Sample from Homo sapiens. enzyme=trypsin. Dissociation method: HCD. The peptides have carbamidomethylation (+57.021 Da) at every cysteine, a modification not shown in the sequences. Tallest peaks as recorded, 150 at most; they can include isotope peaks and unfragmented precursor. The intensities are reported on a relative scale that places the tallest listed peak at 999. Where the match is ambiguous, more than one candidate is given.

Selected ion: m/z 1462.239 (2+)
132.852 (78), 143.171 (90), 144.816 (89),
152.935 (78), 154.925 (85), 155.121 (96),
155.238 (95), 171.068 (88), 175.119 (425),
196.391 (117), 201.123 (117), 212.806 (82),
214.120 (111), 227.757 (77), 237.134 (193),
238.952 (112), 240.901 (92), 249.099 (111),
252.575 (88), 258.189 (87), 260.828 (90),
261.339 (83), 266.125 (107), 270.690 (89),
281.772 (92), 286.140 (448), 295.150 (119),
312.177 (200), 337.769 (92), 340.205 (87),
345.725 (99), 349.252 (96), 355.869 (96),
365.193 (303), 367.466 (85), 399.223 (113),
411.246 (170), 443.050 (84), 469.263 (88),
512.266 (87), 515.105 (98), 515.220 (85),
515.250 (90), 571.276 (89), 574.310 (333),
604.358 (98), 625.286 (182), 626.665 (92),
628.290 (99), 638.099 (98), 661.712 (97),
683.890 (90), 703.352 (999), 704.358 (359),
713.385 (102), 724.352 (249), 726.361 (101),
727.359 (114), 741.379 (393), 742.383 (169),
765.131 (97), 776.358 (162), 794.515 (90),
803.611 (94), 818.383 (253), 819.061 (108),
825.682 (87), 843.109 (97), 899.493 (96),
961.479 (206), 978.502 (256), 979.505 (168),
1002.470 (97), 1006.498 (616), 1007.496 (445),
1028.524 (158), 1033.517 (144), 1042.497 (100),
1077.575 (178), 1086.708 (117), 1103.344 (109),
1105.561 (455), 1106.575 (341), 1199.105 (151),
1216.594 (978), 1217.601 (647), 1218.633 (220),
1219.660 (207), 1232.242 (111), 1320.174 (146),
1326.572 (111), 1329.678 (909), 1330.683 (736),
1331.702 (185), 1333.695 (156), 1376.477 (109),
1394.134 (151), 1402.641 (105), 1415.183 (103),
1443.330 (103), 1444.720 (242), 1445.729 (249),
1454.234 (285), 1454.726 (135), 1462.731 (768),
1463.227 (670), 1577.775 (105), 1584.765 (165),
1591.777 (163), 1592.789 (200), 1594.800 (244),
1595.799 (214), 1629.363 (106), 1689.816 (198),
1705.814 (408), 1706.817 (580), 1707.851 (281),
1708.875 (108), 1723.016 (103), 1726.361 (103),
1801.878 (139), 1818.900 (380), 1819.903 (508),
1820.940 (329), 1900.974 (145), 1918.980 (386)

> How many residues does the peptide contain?
It contains 25 residues.

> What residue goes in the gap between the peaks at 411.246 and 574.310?
With a residue mass of 163.063, tyrosine (Y) matches the gap of 163.064.

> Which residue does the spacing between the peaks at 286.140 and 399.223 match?
Measured gap 113.083 versus residue mass 113.084: a match to leucine or isoleucine (L/I).

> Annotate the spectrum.
175.119  y1
312.177  y2
411.246  y3
574.310  y4
703.352  y5
818.383  y6
1216.594  y10
1329.678  y11
1591.777  y13
1705.814  y14
1818.900  y15
286.140  b3
399.223  b4
741.379  b7
1006.498  b9
1105.561  b10
295.150  y2-NH3
1801.878  y15-NH3
625.286  b6-NH3
724.352  b7-NH3
713.385  a7
978.502  a9
1077.575  a10
214.120  int NV
237.134  int HV
266.125  int QH
365.193  int VQH
704.358  y5 13C
742.383  b7 13C
979.505  a9 13C
1007.496  b9 13C
1217.601  y10 13C
1330.683  y11 13C
1592.789  y13 13C
1706.817  y14 13C
1819.903  y15 13C

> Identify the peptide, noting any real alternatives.
- GLDIENVQHVINFDLPSTIDEYVHR, probability 0.99

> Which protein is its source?
Probable ATP-dependent RNA helicase DDX4 (DDX4, Q9NQI0), residues 603 to 627.

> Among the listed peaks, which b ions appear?
b3, b4, b7, b9 and b10.

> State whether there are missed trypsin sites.
There are none.

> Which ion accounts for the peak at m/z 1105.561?
That's b10 at m/z 1105.561, in other words the first 10 residues (GLDIENVQHV), charge 1+.